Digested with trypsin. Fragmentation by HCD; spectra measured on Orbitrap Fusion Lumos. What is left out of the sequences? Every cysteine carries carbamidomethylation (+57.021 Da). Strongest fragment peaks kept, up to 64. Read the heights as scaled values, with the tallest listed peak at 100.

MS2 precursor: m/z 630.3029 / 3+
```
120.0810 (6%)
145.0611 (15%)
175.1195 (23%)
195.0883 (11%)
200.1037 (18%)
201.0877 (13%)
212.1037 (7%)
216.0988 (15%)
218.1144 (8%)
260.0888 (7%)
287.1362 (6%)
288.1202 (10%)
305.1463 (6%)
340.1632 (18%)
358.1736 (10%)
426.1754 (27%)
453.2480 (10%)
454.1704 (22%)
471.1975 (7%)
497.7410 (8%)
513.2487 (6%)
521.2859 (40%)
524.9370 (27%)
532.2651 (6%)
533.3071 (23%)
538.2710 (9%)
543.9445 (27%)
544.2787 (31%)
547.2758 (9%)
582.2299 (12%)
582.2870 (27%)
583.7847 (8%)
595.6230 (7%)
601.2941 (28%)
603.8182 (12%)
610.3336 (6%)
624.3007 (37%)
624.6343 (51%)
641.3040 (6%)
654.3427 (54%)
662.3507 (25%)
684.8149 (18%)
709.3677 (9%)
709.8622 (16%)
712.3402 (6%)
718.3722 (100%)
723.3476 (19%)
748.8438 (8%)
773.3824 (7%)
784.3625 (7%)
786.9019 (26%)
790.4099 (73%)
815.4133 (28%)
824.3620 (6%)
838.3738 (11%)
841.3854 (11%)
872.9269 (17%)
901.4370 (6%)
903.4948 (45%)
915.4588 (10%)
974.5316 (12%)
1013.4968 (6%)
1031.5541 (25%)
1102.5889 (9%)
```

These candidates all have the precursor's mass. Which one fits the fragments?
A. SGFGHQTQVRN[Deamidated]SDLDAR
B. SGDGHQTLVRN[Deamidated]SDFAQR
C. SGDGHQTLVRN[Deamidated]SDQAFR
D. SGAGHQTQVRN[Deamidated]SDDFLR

Best fit: C
In terms of matched b and y ions, the counts are 4 for A, 19 for B, 21 for C and 5 for D.

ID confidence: 0.99
Identified fragments: imm. F = 120.08; b2 = 145.06; y1 = 175.12; internal GH = 195.09; internal QA = 200.10; b3 = 260.09; a5 = 426.18; b5 = 454.17; y8 2+ = 497.74; y4 = 521.29; y9-H2O 2+ = 538.27; y14 3+ = 543.94; y14 3+ iso1 = 544.28; y9 2+ = 547.28; b6 = 582.23; y15 3+ = 582.29; b11 2+ = 583.78; y16 3+ = 601.29; y10 2+ = 603.82; prec-H2O 3+ = 624.30; prec-NH3 3+ = 624.63; y11 2+ = 654.34; b13 2+ = 684.81; y12-H2O 2+ = 709.37; y12-NH3 2+ = 709.86; y12 2+ = 718.37; y6 = 723.35; b14 2+ = 748.84; b15 2+ = 784.36; y13 2+ = 786.90; y14 2+ = 815.41; y7 = 838.37; y15 2+ = 872.93; y16 2+ = 901.44